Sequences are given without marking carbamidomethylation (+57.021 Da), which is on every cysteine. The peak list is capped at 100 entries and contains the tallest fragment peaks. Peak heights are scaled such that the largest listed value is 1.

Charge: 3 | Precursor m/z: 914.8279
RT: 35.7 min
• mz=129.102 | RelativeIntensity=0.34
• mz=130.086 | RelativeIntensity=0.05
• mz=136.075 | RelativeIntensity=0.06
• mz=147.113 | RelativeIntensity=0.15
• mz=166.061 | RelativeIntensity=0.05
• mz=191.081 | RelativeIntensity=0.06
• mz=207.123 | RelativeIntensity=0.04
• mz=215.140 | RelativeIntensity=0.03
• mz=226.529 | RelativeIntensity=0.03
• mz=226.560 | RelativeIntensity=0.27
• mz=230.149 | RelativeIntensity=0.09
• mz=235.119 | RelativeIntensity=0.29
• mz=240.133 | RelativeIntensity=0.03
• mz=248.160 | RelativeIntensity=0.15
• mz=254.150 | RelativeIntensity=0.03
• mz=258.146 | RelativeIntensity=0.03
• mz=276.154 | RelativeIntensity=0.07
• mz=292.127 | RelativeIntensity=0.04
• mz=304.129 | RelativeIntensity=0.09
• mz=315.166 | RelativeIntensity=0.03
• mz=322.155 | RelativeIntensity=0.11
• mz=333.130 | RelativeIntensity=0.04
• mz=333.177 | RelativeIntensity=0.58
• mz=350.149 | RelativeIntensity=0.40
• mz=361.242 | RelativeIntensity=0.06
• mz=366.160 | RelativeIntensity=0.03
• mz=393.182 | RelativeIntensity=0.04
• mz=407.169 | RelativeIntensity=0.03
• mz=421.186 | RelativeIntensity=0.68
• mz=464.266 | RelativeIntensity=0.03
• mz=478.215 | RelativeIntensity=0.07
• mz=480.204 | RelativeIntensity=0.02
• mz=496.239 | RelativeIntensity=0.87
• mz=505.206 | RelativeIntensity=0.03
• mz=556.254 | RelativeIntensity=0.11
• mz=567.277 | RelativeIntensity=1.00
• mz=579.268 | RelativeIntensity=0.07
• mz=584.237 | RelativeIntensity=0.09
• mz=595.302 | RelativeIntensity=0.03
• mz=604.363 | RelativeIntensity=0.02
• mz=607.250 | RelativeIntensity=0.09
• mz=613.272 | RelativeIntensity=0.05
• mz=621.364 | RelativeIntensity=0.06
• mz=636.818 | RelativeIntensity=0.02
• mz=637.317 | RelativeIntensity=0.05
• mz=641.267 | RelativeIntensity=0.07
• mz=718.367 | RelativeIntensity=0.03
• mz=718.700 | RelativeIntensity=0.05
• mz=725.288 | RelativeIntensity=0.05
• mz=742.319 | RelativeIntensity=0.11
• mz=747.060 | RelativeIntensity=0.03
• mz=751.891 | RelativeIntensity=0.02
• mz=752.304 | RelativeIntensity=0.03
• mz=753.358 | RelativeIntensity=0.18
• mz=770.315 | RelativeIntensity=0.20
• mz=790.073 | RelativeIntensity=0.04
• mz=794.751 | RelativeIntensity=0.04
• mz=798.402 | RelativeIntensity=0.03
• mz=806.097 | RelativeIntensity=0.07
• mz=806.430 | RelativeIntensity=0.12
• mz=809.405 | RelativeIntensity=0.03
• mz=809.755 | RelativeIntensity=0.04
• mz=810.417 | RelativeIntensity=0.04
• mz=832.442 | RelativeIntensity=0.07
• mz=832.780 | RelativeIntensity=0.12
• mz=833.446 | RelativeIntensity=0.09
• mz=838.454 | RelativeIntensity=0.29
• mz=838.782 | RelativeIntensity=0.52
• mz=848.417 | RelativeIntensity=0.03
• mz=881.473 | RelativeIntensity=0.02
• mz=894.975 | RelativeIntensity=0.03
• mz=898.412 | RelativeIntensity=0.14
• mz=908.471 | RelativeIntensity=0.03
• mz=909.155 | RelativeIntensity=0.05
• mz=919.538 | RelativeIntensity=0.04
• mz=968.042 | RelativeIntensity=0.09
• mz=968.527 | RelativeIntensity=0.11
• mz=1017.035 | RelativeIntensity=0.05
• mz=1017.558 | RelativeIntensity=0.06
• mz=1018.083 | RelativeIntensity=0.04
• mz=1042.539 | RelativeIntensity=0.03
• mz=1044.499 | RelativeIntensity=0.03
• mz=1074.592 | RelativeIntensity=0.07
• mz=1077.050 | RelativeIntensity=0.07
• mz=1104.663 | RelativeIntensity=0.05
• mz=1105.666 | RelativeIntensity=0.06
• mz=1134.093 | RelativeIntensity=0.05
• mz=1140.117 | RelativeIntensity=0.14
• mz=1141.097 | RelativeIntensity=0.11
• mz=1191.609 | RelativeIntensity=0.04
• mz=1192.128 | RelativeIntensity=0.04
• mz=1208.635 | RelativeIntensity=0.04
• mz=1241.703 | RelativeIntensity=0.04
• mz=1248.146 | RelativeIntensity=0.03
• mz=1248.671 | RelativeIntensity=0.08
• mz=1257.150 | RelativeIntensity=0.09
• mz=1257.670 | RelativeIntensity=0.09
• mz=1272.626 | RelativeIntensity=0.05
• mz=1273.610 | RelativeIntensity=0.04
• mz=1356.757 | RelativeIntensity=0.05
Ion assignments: 147.11 (y1 +K), 248.16 (y2 +T), 361.24 (y3 +I), 604.36 (y6 +TAA), 919.54 (y9 +TTL), 1104.66 (y11 +GK), 1241.70 (y12 +H), 621.36 (y12++), 1356.76 (y13 +D), 968.04 (y19++), 1017.56 (y20++ +V), 1074.59 (y21++ +N), 1140.12 (y22++ +M), 1208.64 (y23++ +H), 806.10 (y23+++), 1257.15 (y24++ +P), 230.15 (b2 +TK), 464.27 (b4 +PH), 595.30 (b5 +M), 637.32 (b12++), 848.42 (b16++), 1191.61 (b23++), 1248.15 (b24++ +I), 129.10 (y1-H2O), 130.09 (y1-NH3), 1248.67 (y24-NH3++), 909.16 (precursor-NH3+++), 806.43 (y23+++ 13C), 1105.67 (y11 13C)
Candidates, best first:
  TKPHMNVGTIGHIDHGKTTLTAAITK, 0.90
Chemical formula: C119H200N36O36S
Precursor mass error: -1.0 ppm
Matched intensity: 20%
Protein: Elongation factor Tu (tuf, H9UD99)
Position in protein: 9-34
Protein's organism: Fervidobacterium pennivorans
Observed mass: 2741.462 Da
Stretches of unproven order: T1-K2, G8-H12, T18-L20, T21-A23

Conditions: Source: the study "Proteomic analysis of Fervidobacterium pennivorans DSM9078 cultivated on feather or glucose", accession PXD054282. Sampled organism(s): Fervidobacterium pennivorans DSM 9078. The sample: strain: DSM 9078; genome: CP003260. Enzyme used for proteolysis: trypsin. The experiment used Orbitrap Exploris 480 as its mass spectrometer.